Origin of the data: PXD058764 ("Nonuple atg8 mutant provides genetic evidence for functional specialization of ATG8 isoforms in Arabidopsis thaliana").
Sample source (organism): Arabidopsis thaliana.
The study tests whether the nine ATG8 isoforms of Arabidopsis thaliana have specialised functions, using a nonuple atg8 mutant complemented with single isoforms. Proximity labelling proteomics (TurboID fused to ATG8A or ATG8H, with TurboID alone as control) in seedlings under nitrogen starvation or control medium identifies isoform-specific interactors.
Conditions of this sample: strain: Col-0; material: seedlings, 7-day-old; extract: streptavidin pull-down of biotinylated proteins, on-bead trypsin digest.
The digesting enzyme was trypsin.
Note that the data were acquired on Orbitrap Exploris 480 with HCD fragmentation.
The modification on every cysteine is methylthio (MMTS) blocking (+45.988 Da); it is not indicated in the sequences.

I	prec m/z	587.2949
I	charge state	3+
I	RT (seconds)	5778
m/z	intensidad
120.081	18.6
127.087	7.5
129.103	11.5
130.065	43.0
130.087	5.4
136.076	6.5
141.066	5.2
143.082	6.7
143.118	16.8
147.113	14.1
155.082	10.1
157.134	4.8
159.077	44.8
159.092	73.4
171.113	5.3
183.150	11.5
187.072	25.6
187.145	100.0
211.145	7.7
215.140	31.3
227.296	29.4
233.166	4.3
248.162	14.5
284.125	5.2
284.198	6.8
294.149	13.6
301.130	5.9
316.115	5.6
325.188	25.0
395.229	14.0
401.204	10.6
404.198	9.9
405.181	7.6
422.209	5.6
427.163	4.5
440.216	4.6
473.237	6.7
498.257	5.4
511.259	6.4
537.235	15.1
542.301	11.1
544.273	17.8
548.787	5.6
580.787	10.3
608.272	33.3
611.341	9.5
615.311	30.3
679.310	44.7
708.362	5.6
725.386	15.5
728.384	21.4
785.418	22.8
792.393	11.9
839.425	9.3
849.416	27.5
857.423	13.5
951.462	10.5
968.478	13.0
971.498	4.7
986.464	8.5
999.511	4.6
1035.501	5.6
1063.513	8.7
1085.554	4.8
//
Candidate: TLADPLNWGLAADQM[Oxidation]K
Estimated confidence: 0.99
Modified residues: oxidation on M15; Calculated monoisotopic mass: 1758.8611 Da; Explained intensity: 72%; Backbone bonds with an ion: 13 of 15; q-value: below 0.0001; Observed mass: 1758.863 Da; Stretches of unproven order: T1-L2, A3-D4
Matched peaks:
y1: 147.113
y2: 294.149
y3: 422.209
y4: 537.235
y5: 608.272
y6: 679.310
y7: 792.393
y8: 849.416
y9: 1035.501
b2: 215.140
b4: 401.204
b5: 498.257
b6: 611.341
b7: 725.386
b9: 968.478
y1-H2O: 129.103
y1-NH3: 130.087
y3-H2O: 404.198
y3-NH3: 405.181
y4-CH4SO: 473.237
y5-CH4SO: 544.273
y6-CH4SO: 615.311
y8-CH4SO: 785.418
y9-CH4SO: 971.498
b7-NH3: 708.362
b9-NH3: 951.462
a2: 187.145
internal-AA: 143.082
internal-GL-CO: 143.118
internal-AD-CO: 159.077
internal-GL: 171.113
internal-PL-CO: 183.150
internal-AD: 187.072
internal-PL: 211.145
internal-ADP: 284.125
internal-NW: 301.130
internal-PLN: 325.188
internal-DPLN: 440.216
imm(W): 159.092